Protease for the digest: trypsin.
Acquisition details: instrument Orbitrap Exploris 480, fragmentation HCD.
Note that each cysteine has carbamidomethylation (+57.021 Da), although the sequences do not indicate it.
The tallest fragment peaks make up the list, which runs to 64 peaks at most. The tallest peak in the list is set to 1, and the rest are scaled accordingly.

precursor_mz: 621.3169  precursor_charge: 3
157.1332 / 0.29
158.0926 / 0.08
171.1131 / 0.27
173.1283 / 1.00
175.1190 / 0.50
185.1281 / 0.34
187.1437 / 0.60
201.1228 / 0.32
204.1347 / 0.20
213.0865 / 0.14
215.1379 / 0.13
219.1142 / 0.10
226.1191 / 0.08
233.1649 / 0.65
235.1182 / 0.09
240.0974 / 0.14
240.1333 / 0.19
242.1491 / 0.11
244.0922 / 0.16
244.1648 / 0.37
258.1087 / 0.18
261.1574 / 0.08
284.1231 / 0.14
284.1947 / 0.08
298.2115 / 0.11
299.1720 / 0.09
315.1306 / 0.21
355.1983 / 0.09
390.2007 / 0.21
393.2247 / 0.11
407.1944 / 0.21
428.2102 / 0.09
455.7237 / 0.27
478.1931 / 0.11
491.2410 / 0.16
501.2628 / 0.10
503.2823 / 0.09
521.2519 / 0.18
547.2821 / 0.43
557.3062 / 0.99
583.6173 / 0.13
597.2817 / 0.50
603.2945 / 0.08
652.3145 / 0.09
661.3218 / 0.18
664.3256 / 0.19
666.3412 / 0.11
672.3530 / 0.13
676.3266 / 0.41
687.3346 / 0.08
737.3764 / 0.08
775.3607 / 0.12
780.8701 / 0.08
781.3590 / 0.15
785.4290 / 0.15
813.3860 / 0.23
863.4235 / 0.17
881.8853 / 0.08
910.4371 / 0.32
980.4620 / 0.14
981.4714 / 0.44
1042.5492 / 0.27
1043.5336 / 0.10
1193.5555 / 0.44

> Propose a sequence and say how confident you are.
{"LGLQEKPDAPHEGLSDR": "confident"}

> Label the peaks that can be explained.
597.2817 y11++; 175.1190 y1+; 981.4714 y9+; 1193.5555 y11+; 547.2821 y5+; 676.3266 y6+; 910.4371 y8+; 171.1131 b2+; 455.7237 y8++; 813.3860 y7+; 407.1944 y7++; 661.3218 y12++; 491.2410 y9++; 781.3590 y14-NH3++; 284.1231 int. PDA; 299.1720 int. GLQ; 355.1983 int. EKP; 284.1947 b3+; 158.0926 y1-NH3+; 780.8701 y14-H2O++

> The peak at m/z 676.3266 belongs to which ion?
The ion observed at m/z 676.3266 is y6+. It represents the last 6 residues (EGLSDR), charge 1+.

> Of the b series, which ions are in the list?
b2 and b3.

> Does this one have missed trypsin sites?
No missed sites.